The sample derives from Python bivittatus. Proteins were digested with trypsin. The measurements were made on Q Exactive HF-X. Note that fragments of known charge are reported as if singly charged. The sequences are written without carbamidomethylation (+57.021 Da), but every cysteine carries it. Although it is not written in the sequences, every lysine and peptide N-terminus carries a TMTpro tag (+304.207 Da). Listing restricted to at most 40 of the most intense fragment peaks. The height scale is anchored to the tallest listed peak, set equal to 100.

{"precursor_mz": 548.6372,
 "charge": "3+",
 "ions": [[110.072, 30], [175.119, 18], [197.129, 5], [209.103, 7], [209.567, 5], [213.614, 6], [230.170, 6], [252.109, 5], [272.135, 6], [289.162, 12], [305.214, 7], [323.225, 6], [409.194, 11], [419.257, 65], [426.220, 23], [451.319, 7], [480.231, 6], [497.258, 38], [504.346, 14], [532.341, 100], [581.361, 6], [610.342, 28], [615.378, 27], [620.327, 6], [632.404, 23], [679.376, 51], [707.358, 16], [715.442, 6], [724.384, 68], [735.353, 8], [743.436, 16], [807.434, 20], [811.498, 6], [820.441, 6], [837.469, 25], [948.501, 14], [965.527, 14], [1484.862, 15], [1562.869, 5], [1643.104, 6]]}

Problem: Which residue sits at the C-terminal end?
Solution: R, arginine.

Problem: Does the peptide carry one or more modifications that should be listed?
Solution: Yes, this peptide carries oxidation on M3.

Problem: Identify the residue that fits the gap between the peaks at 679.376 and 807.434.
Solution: With a residue mass of 128.059, glutamine (Q) matches the gap of 128.058.

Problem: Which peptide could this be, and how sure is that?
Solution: NLM(ox)QLNLAHNR
Probability correct: 99%
Other contenders: nothing close

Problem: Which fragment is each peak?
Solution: b2 532.341 | y6 724.384 | b1 419.257 | b3 679.376 | y4 497.258 | imm H 110.072 | y5 610.342 | b3-64 615.378 | y7 837.469 | y3 426.220 | b4 807.434 | y1 175.119 | b4-64 743.436 | y6-17 707.358 | y8-17 948.501 | y8 965.527 | a2 504.346 | y2 289.162 | y3-17 409.194 | intact tag 305.214 | AH internal 209.103 | y2-17 272.135 | y7-17 820.441 | y4-17 480.231 | y3^2 213.614 | HN internal 252.109